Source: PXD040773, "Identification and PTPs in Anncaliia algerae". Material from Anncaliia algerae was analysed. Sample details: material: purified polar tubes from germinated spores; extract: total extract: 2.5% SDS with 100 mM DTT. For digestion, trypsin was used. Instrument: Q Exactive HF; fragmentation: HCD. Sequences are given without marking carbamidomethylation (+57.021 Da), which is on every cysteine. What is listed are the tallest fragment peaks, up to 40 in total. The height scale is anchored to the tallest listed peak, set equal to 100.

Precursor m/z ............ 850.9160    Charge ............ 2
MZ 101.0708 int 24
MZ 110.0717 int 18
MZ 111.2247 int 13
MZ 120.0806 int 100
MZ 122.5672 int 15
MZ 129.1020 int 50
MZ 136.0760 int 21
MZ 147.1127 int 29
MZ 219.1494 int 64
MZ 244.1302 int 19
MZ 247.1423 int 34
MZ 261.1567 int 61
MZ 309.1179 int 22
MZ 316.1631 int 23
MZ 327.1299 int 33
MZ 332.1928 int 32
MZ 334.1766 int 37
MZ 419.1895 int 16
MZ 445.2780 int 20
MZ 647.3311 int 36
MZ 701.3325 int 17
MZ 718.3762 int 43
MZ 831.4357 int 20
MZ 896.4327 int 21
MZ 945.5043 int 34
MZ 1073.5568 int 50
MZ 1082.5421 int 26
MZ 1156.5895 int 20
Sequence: VFSFM[Oxidation]GANIASDIANK - very strong
Modified residues: oxidation on M5 | Molecular formula: C75H117N19O24S | Explained intensity: 73% | Cleavages seen: 10 of 15 | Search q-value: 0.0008 | Species: Anncaliia algerae | Neutral mass: 1699.817 Da
Peak annotations: imm F = 120.0806 | a2 = 219.1494 | y2 = 261.1567 | y1-H2O = 129.1020 | y11 = 1073.5568 | y7 = 718.3762 | b3 = 334.1766 | y6 = 647.3311 | b2 = 247.1423 | y9 = 945.5043 | y3 = 332.1928 | y1 = 147.1127 | b3-H2O = 316.1631 | y12-CH4SO = 1156.5895 | y4 = 445.2780 | y2-NH3 = 244.1302